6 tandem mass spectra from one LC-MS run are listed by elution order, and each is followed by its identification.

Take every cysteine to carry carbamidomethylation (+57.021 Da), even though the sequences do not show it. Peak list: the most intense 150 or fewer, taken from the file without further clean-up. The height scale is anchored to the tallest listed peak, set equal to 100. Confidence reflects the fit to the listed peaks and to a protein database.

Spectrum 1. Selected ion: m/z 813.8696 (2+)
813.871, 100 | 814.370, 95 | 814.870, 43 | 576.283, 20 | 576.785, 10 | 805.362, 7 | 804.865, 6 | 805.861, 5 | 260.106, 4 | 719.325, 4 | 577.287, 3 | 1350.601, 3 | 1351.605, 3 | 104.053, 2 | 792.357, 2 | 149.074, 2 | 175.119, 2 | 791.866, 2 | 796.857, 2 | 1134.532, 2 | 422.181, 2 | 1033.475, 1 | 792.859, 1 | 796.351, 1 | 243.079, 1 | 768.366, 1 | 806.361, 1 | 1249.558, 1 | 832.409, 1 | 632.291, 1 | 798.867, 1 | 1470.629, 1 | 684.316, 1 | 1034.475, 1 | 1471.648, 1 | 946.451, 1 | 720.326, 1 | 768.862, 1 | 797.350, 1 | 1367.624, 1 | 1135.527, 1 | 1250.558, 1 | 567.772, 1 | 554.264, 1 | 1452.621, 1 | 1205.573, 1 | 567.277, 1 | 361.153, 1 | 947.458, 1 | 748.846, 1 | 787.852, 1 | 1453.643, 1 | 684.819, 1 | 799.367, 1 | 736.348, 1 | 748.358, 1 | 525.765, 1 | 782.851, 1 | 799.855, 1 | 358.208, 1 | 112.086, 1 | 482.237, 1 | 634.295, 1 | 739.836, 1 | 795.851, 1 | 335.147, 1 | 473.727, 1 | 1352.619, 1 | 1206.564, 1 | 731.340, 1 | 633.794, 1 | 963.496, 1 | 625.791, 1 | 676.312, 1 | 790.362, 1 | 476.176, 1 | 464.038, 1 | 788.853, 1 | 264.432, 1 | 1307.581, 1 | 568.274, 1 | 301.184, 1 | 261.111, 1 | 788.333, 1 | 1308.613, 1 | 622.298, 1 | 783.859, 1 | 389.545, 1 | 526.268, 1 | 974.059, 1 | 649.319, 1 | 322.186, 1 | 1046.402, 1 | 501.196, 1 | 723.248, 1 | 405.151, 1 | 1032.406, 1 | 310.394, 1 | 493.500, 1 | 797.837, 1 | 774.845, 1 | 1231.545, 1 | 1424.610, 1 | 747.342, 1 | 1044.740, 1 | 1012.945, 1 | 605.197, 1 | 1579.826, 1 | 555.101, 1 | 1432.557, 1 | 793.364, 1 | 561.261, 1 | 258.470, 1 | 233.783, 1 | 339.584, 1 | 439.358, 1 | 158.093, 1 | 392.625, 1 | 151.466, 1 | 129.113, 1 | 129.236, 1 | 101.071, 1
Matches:
1. MQTDTSNLSARSCR: 0.99
Precursor mass error: -0.2 ppm | Order not shown by the fragments: N7-L8, A10-R11
Fragment ions:
Q immonium: 101.07
M immonium: 104.05
R-NH3 immonium: 112.09
R immonium: 129.11
y1-NH3: 158.09
y1: 175.12
b2-NH3: 243.08
b2: 260.11
b2 isotope: 261.11
y2: 335.15
b3: 361.15
y3-NH3: 405.15
y3: 422.18
y8-NH3++: 473.73
b4: 476.18
y8++: 482.24
y9++: 525.77
y9++ isotope: 526.27
y4-NH3: 561.26
y10-H2O++: 567.28
y10-NH3++: 567.77
y10-NH3++ isotope: 568.27
y10++: 576.28
y10++ isotope: 576.79
y10++ 2nd isotope: 577.29
y5-NH3: 632.29
y11++: 633.79
y11++ isotope: 634.30
y5: 649.32
y12++: 684.32
y12++ isotope: 684.82
y6-NH3: 719.33
y6-NH3 isotope: 720.33
y6: 736.35
y13-NH3++: 739.84
y13++: 748.36
prec-H2O++: 804.87
prec-NH3++: 805.36
prec-NH3++ isotope: 805.86
prec-NH3++ 2nd isotope: 806.36
prec++: 813.87
prec++ isotope: 814.37
prec++ 2nd isotope: 814.87
y7-NH3: 832.41
y8-NH3: 946.45
y8-NH3 isotope: 947.46
y8: 963.50
y9-NH3: 1033.48
y9-NH3 isotope: 1034.48
y10-NH3: 1134.53
y10-NH3 isotope: 1135.53
b11: 1205.57
y11-NH3: 1249.56
y11-NH3 isotope: 1250.56
y12-NH3: 1350.60
y12-NH3 isotope: 1351.61
y12-NH3 2nd isotope: 1352.62
y12: 1367.62
b13: 1452.62

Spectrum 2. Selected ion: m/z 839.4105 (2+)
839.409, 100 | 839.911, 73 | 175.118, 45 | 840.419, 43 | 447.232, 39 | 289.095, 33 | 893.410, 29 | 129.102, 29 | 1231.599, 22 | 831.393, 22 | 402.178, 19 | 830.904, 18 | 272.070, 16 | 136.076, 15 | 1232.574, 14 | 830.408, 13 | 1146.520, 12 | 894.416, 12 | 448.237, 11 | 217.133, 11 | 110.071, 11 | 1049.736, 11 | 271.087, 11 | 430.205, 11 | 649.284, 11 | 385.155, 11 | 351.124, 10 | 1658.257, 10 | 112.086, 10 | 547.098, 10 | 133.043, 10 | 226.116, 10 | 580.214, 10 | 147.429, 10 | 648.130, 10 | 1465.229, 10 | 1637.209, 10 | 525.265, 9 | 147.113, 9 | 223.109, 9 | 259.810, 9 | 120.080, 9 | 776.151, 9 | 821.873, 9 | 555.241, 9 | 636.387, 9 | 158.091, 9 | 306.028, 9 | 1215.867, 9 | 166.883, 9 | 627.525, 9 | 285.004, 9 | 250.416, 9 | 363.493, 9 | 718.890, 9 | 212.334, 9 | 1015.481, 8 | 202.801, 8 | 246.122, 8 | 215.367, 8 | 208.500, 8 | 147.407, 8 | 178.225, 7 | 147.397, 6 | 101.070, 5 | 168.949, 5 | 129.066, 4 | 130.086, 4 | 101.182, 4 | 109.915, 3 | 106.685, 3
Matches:
1. QCLLNRPFSDNSAR: 0.99
Precursor mass error: +0.7 ppm | Order not shown by the fragments: Q1-C2, L4-N5, P7-F8, S9-D10, N11-A13
Fragment ions:
a1: 101.07
R-NH3 immonium: 112.09
F immonium: 120.08
C(cam) immonium: 133.04
y1-NH3: 158.09
y1: 175.12
b2-H2O: 271.09
b2-NH3: 272.07
b2: 289.10
b3-NH3: 385.16
b3: 402.18
y4-NH3: 430.21
y4: 447.23
y4 isotope: 448.24
y9++: 525.27
y6: 649.28
prec-H2O++: 830.41
prec-NH3++: 830.90
prec++: 839.41
prec++ isotope: 839.91
prec++ 2nd isotope: 840.42
y8: 893.41
y8 isotope: 894.42
y10-NH3: 1146.52
b10: 1231.60

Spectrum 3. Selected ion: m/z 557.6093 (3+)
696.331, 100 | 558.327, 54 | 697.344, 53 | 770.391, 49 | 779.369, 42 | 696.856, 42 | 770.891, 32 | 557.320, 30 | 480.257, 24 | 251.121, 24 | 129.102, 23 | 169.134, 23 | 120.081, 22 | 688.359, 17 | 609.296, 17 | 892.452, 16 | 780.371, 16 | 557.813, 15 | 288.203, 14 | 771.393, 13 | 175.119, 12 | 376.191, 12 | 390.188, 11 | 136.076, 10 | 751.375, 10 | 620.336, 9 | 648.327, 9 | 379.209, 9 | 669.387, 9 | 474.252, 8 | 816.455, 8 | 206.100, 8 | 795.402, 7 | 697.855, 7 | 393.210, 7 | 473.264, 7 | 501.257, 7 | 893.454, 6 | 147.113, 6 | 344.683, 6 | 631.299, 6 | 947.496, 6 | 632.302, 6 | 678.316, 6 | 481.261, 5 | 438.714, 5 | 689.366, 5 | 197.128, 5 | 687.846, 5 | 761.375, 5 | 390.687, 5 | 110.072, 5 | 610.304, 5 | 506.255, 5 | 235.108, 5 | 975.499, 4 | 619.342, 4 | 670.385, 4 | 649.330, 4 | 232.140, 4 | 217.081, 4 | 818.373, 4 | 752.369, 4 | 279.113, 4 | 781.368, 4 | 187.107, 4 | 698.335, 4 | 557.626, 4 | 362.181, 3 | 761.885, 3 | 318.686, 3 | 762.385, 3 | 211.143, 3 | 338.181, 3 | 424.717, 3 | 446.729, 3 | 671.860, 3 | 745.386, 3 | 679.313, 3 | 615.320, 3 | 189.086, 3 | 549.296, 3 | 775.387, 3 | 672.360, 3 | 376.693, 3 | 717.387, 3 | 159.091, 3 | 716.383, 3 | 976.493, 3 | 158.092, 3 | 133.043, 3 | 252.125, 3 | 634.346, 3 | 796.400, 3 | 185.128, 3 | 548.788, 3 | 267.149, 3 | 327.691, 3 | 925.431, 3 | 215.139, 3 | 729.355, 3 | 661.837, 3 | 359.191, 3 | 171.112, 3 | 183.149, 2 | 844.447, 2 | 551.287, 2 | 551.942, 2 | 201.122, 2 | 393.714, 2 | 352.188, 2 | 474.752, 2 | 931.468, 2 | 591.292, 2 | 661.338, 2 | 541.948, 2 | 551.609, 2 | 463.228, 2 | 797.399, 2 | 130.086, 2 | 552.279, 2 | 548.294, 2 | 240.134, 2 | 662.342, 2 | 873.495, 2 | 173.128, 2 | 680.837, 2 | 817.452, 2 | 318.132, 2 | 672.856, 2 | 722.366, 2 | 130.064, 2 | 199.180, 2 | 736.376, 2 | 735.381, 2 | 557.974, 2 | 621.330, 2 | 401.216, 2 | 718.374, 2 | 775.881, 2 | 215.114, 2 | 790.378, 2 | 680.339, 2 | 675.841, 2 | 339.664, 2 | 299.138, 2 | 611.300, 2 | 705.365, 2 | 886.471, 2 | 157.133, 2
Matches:
1. MFARLCPVSETFGR: 0.99
Precursor mass error: -0.5 ppm | Order not shown by the fragments: none
Fragment ions:
F immonium: 120.08
C(cam) immonium: 133.04
y1-NH3: 158.09
int. PV-CO: 169.13
y1: 175.12
int. VS: 187.11
int. SE-CO: 189.09
int. PV: 197.13
y2-NH3: 215.11
int. SE: 217.08
y2: 232.14
a2: 251.12
a2 isotope: 252.13
b2: 279.11
int. SET: 318.13
y6-H2O++: 339.66
y3-NH3: 362.18
y3: 379.21
b6++: 390.19
b6++ isotope: 390.69
b7++: 438.71
y8++: 446.73
y4-NH3: 463.23
y4: 480.26
y4 isotope: 481.26
int. ARLC: 501.26
b4: 506.26
prec-H2O+++: 551.61
prec-H2O+++ isotope: 551.94
prec-H2O+++ 2nd isotope: 552.28
y5-H2O: 591.29
y5: 609.30
y5 isotope: 610.30
b5: 619.34
y11++: 661.34
y11++ isotope: 661.84
y11++ 2nd isotope: 662.34
y6-H2O: 678.32
y6-H2O isotope: 679.31
y12-H2O++: 687.85
y6: 696.33
y12++: 696.86
a6: 751.38
y13++: 770.39
y13++ isotope: 770.89
y13++ 2nd isotope: 771.39
b6: 779.37
b6 isotope: 780.37
b6 2nd isotope: 781.37
y7: 795.40
y7 isotope: 796.40
y7 2nd isotope: 797.40
y8: 892.45
y8 isotope: 893.45
a8: 947.50
b8: 975.50

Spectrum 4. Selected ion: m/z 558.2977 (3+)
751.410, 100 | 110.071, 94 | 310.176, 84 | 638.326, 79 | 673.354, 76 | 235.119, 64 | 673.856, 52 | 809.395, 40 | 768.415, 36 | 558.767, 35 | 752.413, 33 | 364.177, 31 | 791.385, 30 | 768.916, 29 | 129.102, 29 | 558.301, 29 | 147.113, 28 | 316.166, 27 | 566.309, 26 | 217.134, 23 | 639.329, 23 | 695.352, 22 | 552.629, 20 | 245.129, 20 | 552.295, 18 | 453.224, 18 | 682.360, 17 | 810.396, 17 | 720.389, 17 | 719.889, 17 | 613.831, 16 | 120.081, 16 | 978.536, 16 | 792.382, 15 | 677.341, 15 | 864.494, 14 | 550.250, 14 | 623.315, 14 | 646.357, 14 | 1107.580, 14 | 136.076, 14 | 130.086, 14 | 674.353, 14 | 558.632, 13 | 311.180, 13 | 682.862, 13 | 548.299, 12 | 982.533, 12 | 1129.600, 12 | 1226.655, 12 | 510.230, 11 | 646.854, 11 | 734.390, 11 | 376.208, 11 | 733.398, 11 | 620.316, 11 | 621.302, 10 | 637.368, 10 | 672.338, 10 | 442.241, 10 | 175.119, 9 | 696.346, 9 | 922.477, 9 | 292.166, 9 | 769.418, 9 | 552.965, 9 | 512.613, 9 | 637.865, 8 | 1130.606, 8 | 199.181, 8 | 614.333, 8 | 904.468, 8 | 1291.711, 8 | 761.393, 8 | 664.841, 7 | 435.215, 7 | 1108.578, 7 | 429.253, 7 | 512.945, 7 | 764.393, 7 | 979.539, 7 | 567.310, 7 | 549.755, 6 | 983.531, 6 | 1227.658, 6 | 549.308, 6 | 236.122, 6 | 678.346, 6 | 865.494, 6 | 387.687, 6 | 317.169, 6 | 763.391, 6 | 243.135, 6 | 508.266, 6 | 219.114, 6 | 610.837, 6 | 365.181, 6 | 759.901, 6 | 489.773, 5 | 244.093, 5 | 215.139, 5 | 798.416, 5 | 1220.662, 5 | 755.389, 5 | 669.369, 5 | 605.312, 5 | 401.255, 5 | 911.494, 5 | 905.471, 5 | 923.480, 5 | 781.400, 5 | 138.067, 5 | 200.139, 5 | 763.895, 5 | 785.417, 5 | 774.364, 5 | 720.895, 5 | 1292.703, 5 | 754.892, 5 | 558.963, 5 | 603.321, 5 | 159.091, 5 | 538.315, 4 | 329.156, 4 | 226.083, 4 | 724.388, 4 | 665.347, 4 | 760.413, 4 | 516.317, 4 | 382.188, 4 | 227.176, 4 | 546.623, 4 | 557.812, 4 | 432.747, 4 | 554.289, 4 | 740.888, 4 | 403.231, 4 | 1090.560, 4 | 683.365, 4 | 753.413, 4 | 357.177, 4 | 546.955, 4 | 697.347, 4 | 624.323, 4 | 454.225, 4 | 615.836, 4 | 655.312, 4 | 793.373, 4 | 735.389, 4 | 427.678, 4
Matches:
1. HPFAIENIIGRDYK: 0.99
Precursor mass error: -1.2 ppm | Order not shown by the fragments: G10-D12
Fragment ions:
H immonium: 110.07
F immonium: 120.08
y1-H2O: 129.10
y1-NH3: 130.09
Y immonium: 136.08
y1: 147.11
int. II-CO: 199.18
int. IE-CO: 215.14
int. PF-CO: 217.13
int. FA: 219.11
int. EN-H2O: 226.08
int. II: 227.18
b2: 235.12
b2 isotope: 236.12
int. IE: 243.14
int. EN: 244.09
int. PF: 245.13
y2-H2O: 292.17
y2: 310.18
y2 isotope: 311.18
int. PFA: 316.17
int. PFA isotope: 317.17
int. GRD: 329.16
int. IEN: 357.18
b3-H2O: 364.18
b3-H2O isotope: 365.18
y6++: 376.21
b3: 382.19
int. PFAI: 429.25
y7++: 432.75
b4-H2O: 435.22
int. IGRD: 442.24
b4: 453.22
b4 isotope: 454.23
y8++: 489.77
y13+++: 512.61
y13+++ isotope: 512.95
a5: 538.32
b5-H2O: 548.30
prec-H2O+++: 552.30
prec-H2O+++ isotope: 552.63
prec-H2O+++ 2nd isotope: 552.97
y9++: 554.29
prec+++: 558.30
prec+++ isotope: 558.63
prec+++ 2nd isotope: 558.96
b5: 566.31
b5 isotope: 567.31
y10++: 610.84
b11-H2O++: 615.84
y5-H2O: 620.32
y5-NH3: 621.30
y5: 638.33
y5 isotope: 639.33
y11++: 646.36
y11++ isotope: 646.85
int. PFAIEN: 672.34
b12-H2O++: 673.35
b12-H2O++ isotope: 673.86
b12-H2O++ 2nd isotope: 674.35
b6-H2O: 677.34
b6-H2O isotope: 678.35
b12++: 682.36
b12++ isotope: 682.86
b12++ 2nd isotope: 683.37
b6: 695.35
y12++: 719.89
y12++ isotope: 720.39
y12++ 2nd isotope: 720.90
y6-H2O: 733.40
y6-NH3: 734.39
y6-NH3 isotope: 735.39
y6: 751.41
y6 isotope: 752.41
y6 2nd isotope: 753.41
b13-H2O++: 754.89
b13-H2O++ isotope: 755.39
y13-NH3++: 759.90
y13++: 768.42
y13++ isotope: 768.92
y13++ 2nd isotope: 769.42
a7: 781.40
b7-H2O: 791.39
b7-H2O isotope: 792.38
b7: 809.40
b7 isotope: 810.40
y7: 864.49
y7 isotope: 865.49
b8-H2O: 904.47
b8-H2O isotope: 905.47
b8: 922.48
b8 isotope: 923.48
y8: 978.54
y8 isotope: 979.54
y9-NH3: 1090.56
y9: 1107.58
y9 isotope: 1108.58
y10: 1220.66
y11: 1291.71
y11 isotope: 1292.70

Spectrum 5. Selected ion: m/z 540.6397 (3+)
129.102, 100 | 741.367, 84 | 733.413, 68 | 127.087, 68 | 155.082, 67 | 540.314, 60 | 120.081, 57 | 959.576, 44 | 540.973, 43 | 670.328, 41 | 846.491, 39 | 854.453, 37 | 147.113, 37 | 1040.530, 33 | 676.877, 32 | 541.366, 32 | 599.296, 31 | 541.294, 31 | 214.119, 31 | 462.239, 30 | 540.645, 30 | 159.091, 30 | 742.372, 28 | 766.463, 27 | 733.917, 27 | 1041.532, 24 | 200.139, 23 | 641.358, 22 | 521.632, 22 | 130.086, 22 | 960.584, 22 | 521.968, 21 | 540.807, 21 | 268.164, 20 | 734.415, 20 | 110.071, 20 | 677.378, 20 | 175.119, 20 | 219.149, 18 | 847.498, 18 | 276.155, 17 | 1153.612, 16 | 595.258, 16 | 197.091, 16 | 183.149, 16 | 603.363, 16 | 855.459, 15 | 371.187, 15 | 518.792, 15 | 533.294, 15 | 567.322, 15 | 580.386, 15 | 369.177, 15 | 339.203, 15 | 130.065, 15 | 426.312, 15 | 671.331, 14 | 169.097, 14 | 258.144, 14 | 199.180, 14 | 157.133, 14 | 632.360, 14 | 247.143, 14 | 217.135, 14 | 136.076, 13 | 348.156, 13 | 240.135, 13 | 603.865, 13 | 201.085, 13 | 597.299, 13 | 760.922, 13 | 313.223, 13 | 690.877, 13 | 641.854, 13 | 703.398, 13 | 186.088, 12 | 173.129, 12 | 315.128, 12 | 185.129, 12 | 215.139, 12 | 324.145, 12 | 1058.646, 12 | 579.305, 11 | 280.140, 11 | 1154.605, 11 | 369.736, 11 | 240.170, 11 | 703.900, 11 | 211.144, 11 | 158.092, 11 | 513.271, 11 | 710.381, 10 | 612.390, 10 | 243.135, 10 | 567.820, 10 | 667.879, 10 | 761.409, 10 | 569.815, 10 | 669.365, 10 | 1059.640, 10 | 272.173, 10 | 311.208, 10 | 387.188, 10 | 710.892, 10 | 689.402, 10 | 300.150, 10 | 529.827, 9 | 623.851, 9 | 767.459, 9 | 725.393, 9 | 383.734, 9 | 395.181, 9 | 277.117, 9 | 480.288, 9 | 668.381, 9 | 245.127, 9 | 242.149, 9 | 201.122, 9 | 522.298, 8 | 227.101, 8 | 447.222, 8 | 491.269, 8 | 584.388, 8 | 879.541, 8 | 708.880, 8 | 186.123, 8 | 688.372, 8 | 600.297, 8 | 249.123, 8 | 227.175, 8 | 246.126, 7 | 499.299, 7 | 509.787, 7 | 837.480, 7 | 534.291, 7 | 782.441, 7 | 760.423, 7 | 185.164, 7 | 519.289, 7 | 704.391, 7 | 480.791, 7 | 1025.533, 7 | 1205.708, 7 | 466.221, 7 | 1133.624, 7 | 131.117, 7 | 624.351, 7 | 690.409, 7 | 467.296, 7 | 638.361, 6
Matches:
1. GPLAKIWLAAHWEK: 0.99
Precursor mass error: -0.7 ppm | Order not shown by the fragments: none
Fragment ions:
H immonium: 110.07
a2: 127.09
y1-H2O: 129.10
y1-NH3: 130.09
y1: 147.11
b2: 155.08
int. LA-CO: 157.13
W immonium: 159.09
int. PL-CO: 183.15
int. LA: 185.13
int. AK: 200.14
int. PL: 211.14
a3: 240.17
y2-H2O: 258.14
b3: 268.16
y2: 276.16
int. AAH: 280.14
y4++: 300.15
a4: 311.21
int. LAK: 313.22
int. HW: 324.15
b4: 339.20
y6++: 371.19
b7++: 383.73
int. AHW: 395.18
y3: 462.24
int. AAHW: 466.22
b5: 467.30
int. AKIW: 499.30
y13+++: 521.63
y13+++ isotope: 521.97
y13+++ 2nd isotope: 522.30
b6: 580.39
y4: 599.30
y4 isotope: 600.30
y10-H2O++: 632.36
y10++: 641.36
y10++ isotope: 641.85
y11-H2O++: 667.88
y11-H2O++ isotope: 668.38
y5: 670.33
y5 isotope: 671.33
y11++: 676.88
y11++ isotope: 677.38
y12++: 733.41
y12++ isotope: 733.92
y12++ 2nd isotope: 734.42
y6: 741.37
y6 isotope: 742.37
b7: 766.46
y7: 854.45
y7 isotope: 855.46
b8: 879.54
y8: 1040.53
y8 isotope: 1041.53
y9: 1153.61
y9 isotope: 1154.61

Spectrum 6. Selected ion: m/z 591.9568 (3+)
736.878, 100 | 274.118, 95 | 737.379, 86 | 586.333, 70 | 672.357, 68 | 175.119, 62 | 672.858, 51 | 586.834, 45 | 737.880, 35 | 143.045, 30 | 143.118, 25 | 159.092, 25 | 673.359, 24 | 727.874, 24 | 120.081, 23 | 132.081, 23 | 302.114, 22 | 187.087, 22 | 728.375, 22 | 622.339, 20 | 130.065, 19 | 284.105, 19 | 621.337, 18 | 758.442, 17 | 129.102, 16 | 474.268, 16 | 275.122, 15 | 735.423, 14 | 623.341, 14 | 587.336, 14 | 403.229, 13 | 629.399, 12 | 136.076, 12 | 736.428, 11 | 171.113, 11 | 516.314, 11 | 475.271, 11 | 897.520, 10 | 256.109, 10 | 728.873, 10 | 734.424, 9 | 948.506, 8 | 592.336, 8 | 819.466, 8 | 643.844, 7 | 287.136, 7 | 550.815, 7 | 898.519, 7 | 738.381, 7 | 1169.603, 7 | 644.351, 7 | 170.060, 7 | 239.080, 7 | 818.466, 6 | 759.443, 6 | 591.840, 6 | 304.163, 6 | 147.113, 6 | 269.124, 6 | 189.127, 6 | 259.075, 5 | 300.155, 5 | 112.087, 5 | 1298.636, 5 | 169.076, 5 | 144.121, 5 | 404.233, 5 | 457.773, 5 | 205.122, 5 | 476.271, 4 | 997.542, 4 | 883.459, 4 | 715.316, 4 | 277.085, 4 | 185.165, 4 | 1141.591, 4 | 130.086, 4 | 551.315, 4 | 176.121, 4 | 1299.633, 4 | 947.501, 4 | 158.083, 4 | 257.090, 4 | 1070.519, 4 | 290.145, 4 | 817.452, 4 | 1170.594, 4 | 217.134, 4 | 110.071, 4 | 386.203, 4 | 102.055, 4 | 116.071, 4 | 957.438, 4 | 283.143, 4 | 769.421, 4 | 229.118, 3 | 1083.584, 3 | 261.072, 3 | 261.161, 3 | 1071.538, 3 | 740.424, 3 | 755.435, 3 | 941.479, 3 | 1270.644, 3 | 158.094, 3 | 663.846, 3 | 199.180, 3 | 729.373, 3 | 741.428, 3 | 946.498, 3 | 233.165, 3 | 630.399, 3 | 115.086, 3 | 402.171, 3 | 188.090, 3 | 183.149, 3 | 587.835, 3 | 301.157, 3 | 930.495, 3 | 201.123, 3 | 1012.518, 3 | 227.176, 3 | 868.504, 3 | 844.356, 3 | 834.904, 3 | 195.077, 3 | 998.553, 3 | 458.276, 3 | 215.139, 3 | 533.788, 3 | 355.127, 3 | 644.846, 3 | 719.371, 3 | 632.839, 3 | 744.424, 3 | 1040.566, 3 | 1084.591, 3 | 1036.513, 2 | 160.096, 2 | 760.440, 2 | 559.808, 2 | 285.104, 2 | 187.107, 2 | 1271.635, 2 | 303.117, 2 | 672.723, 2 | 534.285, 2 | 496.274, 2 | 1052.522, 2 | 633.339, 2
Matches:
1. DWEGDAWRELLVER: 0.99
Precursor mass error: +0.2 ppm | Order not shown by the fragments: D1-W2
Fragment ions:
E immonium: 102.06
R-NH3 immonium: 112.09
y1-NH3: 158.09
W immonium: 159.09
W immonium isotope: 160.10
y1: 175.12
y1 isotope: 176.12
int. LL-CO: 199.18
int. VE-CO: 201.12
int. LL: 227.18
int. VE: 229.12
a2: 274.12
a2 isotope: 275.12
b2-H2O: 284.11
y2-NH3: 287.14
b2: 302.11
b2 isotope: 303.12
y2: 304.16
y3-NH3: 386.20
y3: 403.23
y3 isotope: 404.23
y7++: 457.77
y7++ isotope: 458.28
y4: 516.31
y8++: 550.82
y8++ isotope: 551.32
y9++: 586.33
y9++ isotope: 586.83
y9++ 2nd isotope: 587.34
y9++ 3rd isotope: 587.84
y5: 629.40
y5 isotope: 630.40
y10++: 643.84
y10++ isotope: 644.35
y11-NH3++: 663.85
y11++: 672.36
y11++ isotope: 672.86
y11++ 2nd isotope: 673.36
y12-H2O++: 727.87
y12-H2O++ isotope: 728.38
y12-H2O++ 2nd isotope: 728.87
y12-H2O++ 3rd isotope: 729.37
y12++: 736.88
y12++ isotope: 737.38
y12++ 2nd isotope: 737.88
y12++ 3rd isotope: 738.38
y6-H2O: 740.42
y6-H2O isotope: 741.43
y6: 758.44
y6 isotope: 759.44
y6 2nd isotope: 760.44
y7-NH3: 897.52
y7-NH3 isotope: 898.52

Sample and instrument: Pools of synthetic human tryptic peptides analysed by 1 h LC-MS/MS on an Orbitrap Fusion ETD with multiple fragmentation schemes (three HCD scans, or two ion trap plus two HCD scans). Experimental condition: run type: standard. The peptide ions were fragmented by HCD. These are synthetic peptides, not a digest.